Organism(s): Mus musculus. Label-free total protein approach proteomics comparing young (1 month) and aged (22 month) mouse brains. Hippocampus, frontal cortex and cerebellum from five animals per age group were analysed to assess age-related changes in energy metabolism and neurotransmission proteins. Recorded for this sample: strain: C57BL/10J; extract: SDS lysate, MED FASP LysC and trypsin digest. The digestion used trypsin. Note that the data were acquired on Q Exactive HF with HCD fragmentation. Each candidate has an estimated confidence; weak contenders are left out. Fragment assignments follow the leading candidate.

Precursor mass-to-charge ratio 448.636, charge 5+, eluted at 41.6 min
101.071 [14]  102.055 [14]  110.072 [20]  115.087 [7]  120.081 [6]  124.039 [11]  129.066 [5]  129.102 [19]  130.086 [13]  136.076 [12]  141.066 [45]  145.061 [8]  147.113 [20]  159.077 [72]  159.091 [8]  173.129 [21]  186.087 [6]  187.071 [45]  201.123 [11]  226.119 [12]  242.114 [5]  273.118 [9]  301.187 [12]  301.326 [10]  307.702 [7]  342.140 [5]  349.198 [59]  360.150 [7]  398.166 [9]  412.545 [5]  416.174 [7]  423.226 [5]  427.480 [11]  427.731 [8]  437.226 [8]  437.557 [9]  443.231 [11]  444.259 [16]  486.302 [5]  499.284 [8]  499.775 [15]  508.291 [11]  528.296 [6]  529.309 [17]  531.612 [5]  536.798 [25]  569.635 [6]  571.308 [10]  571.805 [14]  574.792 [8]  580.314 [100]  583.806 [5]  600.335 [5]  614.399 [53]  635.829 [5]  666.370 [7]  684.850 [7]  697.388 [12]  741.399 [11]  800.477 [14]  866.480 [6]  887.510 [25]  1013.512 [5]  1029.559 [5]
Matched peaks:
- y(1), 147.113
- y(4), 529.309
- y(5), 666.370
- y(7), 866.480
- y(8), 1029.559
- y(9)(2+), 583.806
- y(10)(3+), 423.226
- y(11)(2+), 684.850
- y(12)(2+), 741.399
- y(14)(3+), 569.635
- y(1)-H2O, 129.102
- y(1)-NH3, 130.086
- y(9)-H2O(2+), 574.792
- b(5)-H2O, 416.174
- imm Q, 101.071
- imm E, 102.055
- imm H, 110.072
- imm Y, 136.076
Call: SSTSAVPQITTHYTVHPREK, 99%
Modifications: none
Molecular formula: C97H155N29O32
Calculated monoisotopic mass: 2238.1393 Da
Matched intensity: 20%
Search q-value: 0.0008
Species: Mus musculus
Termini: one end was not made by the enzyme